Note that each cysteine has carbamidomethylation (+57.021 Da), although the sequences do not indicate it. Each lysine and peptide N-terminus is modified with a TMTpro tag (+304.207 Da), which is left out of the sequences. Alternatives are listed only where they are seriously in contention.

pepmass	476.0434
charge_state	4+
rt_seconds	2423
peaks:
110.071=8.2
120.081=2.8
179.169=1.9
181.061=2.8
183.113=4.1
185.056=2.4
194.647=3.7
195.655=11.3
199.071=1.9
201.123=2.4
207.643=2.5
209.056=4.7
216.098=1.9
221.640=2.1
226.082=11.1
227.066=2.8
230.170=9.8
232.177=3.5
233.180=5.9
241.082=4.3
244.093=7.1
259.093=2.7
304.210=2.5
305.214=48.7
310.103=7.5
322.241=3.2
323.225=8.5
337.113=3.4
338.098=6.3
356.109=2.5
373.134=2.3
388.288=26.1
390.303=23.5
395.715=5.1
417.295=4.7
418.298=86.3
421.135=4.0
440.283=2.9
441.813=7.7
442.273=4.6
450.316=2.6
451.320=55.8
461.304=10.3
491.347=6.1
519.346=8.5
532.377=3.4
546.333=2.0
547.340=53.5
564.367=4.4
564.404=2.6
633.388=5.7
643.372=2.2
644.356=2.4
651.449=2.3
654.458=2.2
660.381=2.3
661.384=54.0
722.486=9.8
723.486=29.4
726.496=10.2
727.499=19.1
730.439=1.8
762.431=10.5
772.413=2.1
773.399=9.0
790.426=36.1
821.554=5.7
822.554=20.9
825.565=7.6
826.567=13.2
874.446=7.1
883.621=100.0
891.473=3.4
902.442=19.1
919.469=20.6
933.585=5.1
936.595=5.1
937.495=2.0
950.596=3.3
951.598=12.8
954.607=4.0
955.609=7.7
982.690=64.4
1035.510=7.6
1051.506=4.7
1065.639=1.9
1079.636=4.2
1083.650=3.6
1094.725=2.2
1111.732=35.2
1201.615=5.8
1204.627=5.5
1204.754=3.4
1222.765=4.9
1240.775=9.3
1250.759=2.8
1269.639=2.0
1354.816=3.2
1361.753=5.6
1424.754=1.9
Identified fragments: y1 +K (451.320), y2 +K (883.621), y3 +V (982.690), y4 +E (1111.732), y5 +E (1240.775), y6 +N (1354.816), b1 +I (418.298), b2 +E (547.340), b3 +N (661.384), b4 +E (790.426), b5 +E (919.469), y5-H2O (1222.765), b3-H2O (643.372), b3-NH3 (644.356), b4-H2O (772.413), b4-NH3 (773.399), b5-NH3 (902.442), a1 (390.303), a2 (519.346), a3 (633.388), a4 (762.431), a5 (891.473), int(EN-CO) (216.098), int(EN-H2O) (226.082), int(EE-H2O) (241.082), int(EN) (244.093), int(EE) (259.093), int(ENE) (373.134), int(VK) (532.377), tag ion (305.214)
Ranking:
  IENEEVKK - 0.99
PTMs: only the fixed ones | Chemical formula: C66[13C]21H148N14[15N]6O25 | Bonds covered: 7 of 7 | Residues whose order the peaks leave open: none

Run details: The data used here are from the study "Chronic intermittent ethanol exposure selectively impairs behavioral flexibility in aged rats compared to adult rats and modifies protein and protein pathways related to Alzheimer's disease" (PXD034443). Species: Rattus norvegicus. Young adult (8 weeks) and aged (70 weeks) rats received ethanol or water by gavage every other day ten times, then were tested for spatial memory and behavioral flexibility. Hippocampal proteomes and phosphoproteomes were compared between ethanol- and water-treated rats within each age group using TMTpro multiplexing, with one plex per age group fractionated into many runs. Sample details: material: hippocampus; time: aged (70 weeks old at start); tmt mix: ethanol gavage and water gavage rats; fraction: 24. The digesting enzyme was trypsin. For these measurements the instrument was Q Exactive HF.